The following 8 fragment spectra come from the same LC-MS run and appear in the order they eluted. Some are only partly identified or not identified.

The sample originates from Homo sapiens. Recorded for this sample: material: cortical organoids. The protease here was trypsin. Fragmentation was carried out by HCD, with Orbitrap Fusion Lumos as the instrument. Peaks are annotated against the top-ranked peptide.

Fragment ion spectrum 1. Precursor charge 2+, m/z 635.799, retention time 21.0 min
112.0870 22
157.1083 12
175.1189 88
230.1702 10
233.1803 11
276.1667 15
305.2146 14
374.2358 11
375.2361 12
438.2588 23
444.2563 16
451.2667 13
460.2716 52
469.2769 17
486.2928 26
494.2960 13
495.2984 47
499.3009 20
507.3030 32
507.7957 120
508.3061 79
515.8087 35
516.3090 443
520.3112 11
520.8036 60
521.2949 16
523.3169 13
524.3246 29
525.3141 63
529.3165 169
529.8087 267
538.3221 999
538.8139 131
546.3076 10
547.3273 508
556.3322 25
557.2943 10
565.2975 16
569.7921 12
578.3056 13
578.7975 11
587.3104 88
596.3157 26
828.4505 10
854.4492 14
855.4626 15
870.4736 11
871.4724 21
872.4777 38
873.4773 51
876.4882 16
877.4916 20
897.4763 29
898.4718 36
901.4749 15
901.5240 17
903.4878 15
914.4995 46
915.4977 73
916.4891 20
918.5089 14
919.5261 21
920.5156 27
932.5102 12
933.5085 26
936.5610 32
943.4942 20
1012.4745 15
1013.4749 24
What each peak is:
175.12 → y1
276.17 → y2
375.24 → y3
157.11 → y1-H2O
444.26 → y4-H3PO4
112.09 → imm. R-NH3
305.21 → tag ion
Putative peptide: (tmtpro)-S(ph)RTS(ph)VTR (confidence 0.80) or (tmtpro)-S(ph)RT(ph)SVTR (confidence 0.05)
These differ only in where the modification sits.

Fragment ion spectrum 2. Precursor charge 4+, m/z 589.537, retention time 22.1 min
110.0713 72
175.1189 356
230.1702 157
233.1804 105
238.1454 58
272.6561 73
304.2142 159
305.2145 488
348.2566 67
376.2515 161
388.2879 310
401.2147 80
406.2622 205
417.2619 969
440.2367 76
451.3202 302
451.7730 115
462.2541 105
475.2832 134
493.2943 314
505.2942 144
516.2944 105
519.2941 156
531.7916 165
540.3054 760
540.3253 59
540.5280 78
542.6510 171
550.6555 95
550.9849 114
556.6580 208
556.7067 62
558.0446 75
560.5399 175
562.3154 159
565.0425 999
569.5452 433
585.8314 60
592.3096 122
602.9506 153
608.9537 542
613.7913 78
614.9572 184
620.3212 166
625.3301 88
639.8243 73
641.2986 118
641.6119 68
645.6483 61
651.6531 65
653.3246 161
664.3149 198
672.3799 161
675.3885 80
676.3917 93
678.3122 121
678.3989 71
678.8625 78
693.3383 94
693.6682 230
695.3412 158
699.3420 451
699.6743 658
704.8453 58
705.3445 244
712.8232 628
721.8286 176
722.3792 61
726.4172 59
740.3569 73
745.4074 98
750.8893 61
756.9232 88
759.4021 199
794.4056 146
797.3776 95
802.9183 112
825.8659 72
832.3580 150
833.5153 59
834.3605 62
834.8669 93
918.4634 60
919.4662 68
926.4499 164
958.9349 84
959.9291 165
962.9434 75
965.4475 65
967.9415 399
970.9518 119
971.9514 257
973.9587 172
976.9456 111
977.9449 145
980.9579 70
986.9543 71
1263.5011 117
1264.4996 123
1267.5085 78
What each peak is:
451.32 → y1
304.21 → y2++
833.52 → y4
417.26 → y4++
406.26 → b1
493.29 → b2
653.32 → b3
740.36 → b4
797.38 → b5
613.79 → b9++
678.31 → b10++
451.77 → y5-H3PO4++
516.29 → y6-H3PO4++
699.34 → y8-NH3++
759.40 → y11-H3PO4++
802.92 → y12-H3PO4++
926.45 → y14-H3PO4++
475.28 → b2-H2O
712.82 → b11-H3PO4++
825.87 → b13-H3PO4++
625.33 → a3
565.04 → p-H3PO4++++
305.21 → tag ion
Putative peptide: (tmtpro)-TSC(cam)SGSGERES(ph)PERK(tmtpro) (confidence 0.99)

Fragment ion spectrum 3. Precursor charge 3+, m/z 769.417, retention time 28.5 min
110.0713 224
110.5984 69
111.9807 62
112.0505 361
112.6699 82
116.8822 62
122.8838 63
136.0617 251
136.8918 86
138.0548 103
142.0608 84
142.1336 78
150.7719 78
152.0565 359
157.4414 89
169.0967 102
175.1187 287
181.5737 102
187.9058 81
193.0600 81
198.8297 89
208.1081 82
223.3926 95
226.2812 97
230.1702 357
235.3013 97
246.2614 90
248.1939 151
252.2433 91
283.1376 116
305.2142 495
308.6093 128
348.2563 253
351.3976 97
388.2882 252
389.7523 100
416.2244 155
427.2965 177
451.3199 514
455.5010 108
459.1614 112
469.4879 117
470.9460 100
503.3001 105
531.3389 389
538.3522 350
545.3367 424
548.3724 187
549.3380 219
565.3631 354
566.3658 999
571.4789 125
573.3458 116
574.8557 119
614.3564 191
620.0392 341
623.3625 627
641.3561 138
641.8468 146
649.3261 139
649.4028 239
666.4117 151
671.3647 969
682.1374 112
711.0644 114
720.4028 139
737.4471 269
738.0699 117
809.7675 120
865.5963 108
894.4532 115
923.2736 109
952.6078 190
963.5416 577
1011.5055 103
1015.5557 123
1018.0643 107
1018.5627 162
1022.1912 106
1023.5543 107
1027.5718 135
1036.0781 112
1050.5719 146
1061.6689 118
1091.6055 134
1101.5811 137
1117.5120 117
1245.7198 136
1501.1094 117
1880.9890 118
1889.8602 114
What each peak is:
451.32 → y1
538.35 → y2
666.41 → y3
737.45 → y4
963.54 → y6
952.61 → b3
545.34 → b4++
1245.72 → b6-H3PO4
623.36 → b6-H3PO4++
110.07 → imm. H
305.21 → tag ion
Putative peptide: (tmtpro)-K(tmtpro)TNHSS(ph)PEAQSK(tmtpro) (confidence 0.55) or (tmtpro)-K(tmtpro)TNHS(ph)SPEAQSK(tmtpro) (confidence 0.45)
These differ only in where the modification sits.

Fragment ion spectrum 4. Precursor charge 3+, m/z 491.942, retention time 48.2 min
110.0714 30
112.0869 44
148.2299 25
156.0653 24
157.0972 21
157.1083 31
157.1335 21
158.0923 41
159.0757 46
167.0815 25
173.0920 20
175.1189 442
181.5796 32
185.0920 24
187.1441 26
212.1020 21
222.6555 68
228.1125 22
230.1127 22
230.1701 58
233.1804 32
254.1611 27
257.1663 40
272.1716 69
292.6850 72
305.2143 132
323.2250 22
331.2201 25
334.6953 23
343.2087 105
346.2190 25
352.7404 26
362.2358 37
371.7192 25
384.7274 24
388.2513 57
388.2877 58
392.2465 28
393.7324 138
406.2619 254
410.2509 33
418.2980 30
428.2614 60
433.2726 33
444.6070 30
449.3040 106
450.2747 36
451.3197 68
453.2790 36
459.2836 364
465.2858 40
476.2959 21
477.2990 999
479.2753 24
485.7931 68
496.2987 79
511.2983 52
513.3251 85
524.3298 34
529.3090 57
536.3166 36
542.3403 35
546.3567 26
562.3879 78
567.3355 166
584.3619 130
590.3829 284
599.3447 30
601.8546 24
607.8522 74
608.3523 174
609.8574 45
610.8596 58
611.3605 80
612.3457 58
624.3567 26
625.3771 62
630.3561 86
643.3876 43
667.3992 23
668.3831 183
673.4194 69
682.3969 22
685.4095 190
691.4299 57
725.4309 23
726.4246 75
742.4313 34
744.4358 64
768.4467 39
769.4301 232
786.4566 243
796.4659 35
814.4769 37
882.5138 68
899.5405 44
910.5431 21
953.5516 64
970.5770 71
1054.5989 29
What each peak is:
175.12 → y1
331.22 → y2
222.66 → y3++
406.26 → b1
477.30 → b2
590.38 → b3
691.43 → b4
157.11 → y1-H2O
158.09 → y1-NH3
513.33 → y4-H3PO4
257.17 → y4-H3PO4++
584.36 → y5-H3PO4
292.69 → y5-H3PO4++
685.41 → y6-H3PO4
343.21 → y6-H3PO4++
786.46 → y7-H3PO4
393.73 → y7-H3PO4++
899.54 → y8-H3PO4
450.27 → y8-H3PO4++
970.58 → y9-H3PO4
485.79 → y9-H3PO4++
673.42 → b4-H2O
449.30 → a2
562.39 → a3
459.28 → p-H3PO4+++
173.09 → int. TA
112.09 → imm. R-NH3
305.21 → tag ion
Putative peptide: (tmtpro)-TAITTAS(ph)IRR (confidence 0.99)

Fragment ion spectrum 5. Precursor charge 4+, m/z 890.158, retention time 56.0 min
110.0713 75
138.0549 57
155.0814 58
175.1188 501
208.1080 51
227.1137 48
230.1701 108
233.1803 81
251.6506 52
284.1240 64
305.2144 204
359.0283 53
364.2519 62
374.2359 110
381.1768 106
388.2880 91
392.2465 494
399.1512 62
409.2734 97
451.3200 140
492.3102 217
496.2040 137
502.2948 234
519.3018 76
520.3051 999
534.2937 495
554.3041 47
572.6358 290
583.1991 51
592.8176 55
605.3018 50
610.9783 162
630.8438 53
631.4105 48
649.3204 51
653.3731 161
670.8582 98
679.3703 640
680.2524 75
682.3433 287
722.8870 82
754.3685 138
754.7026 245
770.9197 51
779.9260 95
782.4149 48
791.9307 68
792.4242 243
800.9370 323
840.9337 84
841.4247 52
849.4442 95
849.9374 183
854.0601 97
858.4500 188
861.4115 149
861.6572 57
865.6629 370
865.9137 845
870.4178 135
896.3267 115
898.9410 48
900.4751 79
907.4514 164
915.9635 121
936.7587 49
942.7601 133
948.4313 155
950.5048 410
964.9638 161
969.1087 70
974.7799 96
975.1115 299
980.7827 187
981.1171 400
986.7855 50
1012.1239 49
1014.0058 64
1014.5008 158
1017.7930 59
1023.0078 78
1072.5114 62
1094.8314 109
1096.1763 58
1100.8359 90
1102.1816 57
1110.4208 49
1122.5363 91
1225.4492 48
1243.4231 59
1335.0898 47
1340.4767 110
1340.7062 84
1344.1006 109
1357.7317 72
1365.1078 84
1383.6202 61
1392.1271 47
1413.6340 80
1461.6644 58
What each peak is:
175.12 → y1
554.30 → y4
653.37 → y5
782.41 → y6
950.50 → y8
630.84 → y11++
1357.73 → y12
679.37 → y12++
800.94 → y14++
534.29 → y14+++
858.45 → y15++
572.64 → y15+++
915.96 → y16++
610.98 → y16+++
649.32 → y17+++
1023.01 → y18++
682.34 → y18+++
754.37 → y20+++
392.25 → b1
520.31 → b2
900.48 → b6
1340.71 → y12-NH3
670.86 → y12-NH3++
791.93 → y14-H2O++
792.42 → y14-NH3++
849.44 → y15-H2O++
849.94 → y15-NH3++
907.45 → y16-NH3++
964.96 → y17-NH3++
1014.01 → y18-H2O++
1014.50 → y18-NH3++
1122.54 → y20-NH3++
502.29 → b2-H2O
364.25 → a1
492.31 → a2
865.66 → p-H3PO4++++
155.08 → int. PG
284.12 → int. PGE
381.18 → int. PPGE
399.15 → int. PGED
496.20 → int. PPGED
110.07 → imm. H
305.21 → tag ion
754.70 → y20+++ isotope
865.91 → p-H3PO4++++ isotope
Putative peptide: (tmtpro)-SQPPGEDS(ph)DTDVDDDSRPPGRPAEVHLER (confidence 0.70) or (tmtpro)-SQPPGEDSDT(ph)DVDDDSRPPGRPAEVHLER (confidence 0.25)
These differ only in where the modification sits.

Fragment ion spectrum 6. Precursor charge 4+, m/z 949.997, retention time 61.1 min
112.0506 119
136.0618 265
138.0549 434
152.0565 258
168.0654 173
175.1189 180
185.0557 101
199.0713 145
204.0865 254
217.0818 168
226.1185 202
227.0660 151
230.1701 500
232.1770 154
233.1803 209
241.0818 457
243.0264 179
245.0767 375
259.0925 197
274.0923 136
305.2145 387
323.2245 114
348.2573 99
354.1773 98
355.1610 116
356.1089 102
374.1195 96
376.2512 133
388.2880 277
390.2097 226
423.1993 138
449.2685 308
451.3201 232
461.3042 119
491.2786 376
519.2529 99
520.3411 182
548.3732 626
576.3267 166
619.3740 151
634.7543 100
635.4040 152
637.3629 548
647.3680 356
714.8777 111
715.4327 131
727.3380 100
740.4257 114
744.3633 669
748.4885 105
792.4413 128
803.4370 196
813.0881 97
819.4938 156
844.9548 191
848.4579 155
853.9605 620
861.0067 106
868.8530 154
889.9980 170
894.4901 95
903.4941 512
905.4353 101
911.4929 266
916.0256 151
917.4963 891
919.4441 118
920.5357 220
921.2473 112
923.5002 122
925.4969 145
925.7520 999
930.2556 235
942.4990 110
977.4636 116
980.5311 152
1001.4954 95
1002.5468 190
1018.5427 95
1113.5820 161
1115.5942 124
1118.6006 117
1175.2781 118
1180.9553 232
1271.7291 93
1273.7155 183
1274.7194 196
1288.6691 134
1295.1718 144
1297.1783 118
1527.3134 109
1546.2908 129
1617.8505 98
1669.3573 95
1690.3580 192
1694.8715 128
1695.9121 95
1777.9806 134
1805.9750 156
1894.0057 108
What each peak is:
175.12 → y1
390.21 → y3
519.25 → y4
744.36 → y6
1273.72 → y8
637.36 → y8++
449.27 → b2
647.37 → b4
576.33 → b9++
803.44 → b14++
853.96 → b15++
1805.98 → b16
903.49 → b16++
1002.55 → b18++
1527.31 → b24++
1018.54 → b24+++
727.34 → y6-NH3
1695.91 → y12-H3PO4
848.46 → y12-H3PO4++
1894.01 → y14-H3PO4
844.95 → b15-H2O++
894.49 → b16-H2O++
619.37 → a4
1777.98 → a16
925.50 → p-H3PO4++++
354.18 → int. PQQ
355.16 → int. PQE
305.21 → tag ion
1274.72 → y8 isotope
Putative peptide: (tmtpro)-GSPTPPGPRPTAGQTVPTPQQS(ph)PK(tmtpro)PQEQSR (confidence 0.90)

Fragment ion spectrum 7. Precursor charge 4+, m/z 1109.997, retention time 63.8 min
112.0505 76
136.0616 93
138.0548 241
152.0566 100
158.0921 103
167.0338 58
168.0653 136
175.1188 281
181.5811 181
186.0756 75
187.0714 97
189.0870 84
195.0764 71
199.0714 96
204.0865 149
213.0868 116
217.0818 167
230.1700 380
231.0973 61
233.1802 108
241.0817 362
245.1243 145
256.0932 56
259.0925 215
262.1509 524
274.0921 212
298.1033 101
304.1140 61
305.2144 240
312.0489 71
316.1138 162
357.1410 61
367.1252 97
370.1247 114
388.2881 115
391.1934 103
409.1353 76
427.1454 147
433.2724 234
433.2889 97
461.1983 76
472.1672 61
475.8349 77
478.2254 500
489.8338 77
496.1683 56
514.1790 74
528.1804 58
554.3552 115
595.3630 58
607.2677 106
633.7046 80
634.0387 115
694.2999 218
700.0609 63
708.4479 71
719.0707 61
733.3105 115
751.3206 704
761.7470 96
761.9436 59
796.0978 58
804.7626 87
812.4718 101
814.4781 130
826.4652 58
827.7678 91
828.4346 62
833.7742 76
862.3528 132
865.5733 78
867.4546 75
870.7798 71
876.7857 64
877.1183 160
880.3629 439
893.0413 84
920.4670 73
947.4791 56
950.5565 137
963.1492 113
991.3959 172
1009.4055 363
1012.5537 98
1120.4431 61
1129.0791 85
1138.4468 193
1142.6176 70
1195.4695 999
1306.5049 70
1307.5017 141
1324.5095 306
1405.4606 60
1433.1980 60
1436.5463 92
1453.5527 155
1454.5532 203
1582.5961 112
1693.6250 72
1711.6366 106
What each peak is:
175.12 → y1
262.15 → y2
391.19 → y3
478.23 → y4
607.27 → y5
694.30 → y6
751.32 → y7
880.36 → y8
1009.41 → y9
1138.45 → y10
1195.47 → y11
1324.51 → y12
1453.55 → y13
1582.60 → y14
1711.64 → y15
433.27 → b1
865.57 → b2
433.29 → b2++
489.83 → b3++
554.36 → b4++
595.36 → b7+++
633.70 → b8+++
158.09 → y1-NH3
245.12 → y2-NH3
461.20 → y4-NH3
733.31 → y7-H2O
862.35 → y8-H2O
991.40 → y9-H2O
1120.44 → y10-H2O
1306.50 → y12-H2O
1693.63 → y15-H2O
1142.62 → b12-NH3++
187.07 → int. EG
189.09 → int. SE-CO
199.07 → int. SE-H2O
217.08 → int. SE
231.10 → int. EE-CO
241.08 → int. EE-H2O
259.09 → int. EE
298.10 → int. EGE-H2O
304.11 → int. SES
316.11 → int. EGE
305.21 → tag ion
634.04 → b8+++ isotope
1454.55 → y13 isotope
Putative peptide: (tmtpro)-QK(tmtpro)IEK(tmtpro)EDDSEGEES(ph)EEEEEGEEEGSESESR (confidence 0.50) or (tmtpro)-QK(tmtpro)IEK(tmtpro)EDDS(ph)EGEESEEEEEGEEEGSESESR (confidence 0.50)
These differ only in where the modification sits.

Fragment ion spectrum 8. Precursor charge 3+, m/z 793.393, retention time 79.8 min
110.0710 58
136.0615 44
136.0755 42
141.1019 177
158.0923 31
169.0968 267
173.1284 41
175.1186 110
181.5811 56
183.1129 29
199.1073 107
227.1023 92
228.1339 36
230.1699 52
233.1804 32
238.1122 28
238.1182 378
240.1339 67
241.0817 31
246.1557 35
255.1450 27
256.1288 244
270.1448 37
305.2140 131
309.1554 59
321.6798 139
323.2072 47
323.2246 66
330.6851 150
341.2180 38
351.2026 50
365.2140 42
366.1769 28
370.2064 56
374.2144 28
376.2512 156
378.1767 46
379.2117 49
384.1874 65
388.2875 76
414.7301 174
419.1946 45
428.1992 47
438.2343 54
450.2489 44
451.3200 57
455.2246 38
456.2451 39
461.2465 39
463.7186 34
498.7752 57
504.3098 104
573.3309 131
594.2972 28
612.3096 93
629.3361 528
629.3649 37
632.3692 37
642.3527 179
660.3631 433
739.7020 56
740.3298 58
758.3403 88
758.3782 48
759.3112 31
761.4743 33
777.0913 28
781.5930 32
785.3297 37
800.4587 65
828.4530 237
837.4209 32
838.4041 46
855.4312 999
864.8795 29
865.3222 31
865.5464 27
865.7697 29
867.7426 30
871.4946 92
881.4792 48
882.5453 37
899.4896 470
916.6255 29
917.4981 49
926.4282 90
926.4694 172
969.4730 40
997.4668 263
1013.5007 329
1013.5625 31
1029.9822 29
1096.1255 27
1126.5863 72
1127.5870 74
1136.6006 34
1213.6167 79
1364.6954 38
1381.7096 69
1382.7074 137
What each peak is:
175.12 → y1
246.16 → y2
374.21 → y3
461.25 → y4
629.34 → y6
758.38 → y7
855.43 → y8
926.47 → y9
1013.50 → y10
1126.59 → y11
1213.62 → y12
1381.71 → y14
376.25 → b1
504.31 → b2
758.34 → b4
926.43 → b6
997.47 → b7
158.09 → y1-NH3
612.31 → y6-NH3
837.42 → y8-H2O
838.40 → y8-NH3
455.22 → y9-NH3++
573.33 → b3-H3PO4
660.36 → b4-H3PO4
740.33 → b4-H2O
828.45 → b6-H3PO4
899.49 → b7-H3PO4
969.47 → a7
141.10 → int. PA-CO
169.10 → int. PA
199.11 → int. PE-CO
227.10 → int. PE
238.12 → int. SPA-H2O
240.13 → int. PAA
256.13 → int. SPA
384.19 → int. PASQ
456.25 → int. PASLS
305.21 → tag ion
1127.59 → y11 isotope
Putative peptide: (tmtpro)-AQS(ph)SPAAPASLSAPEPASQAR (confidence 0.80) or (tmtpro)-AQSS(ph)PAAPASLSAPEPASQAR (confidence 0.15)
These differ only in where the modification sits.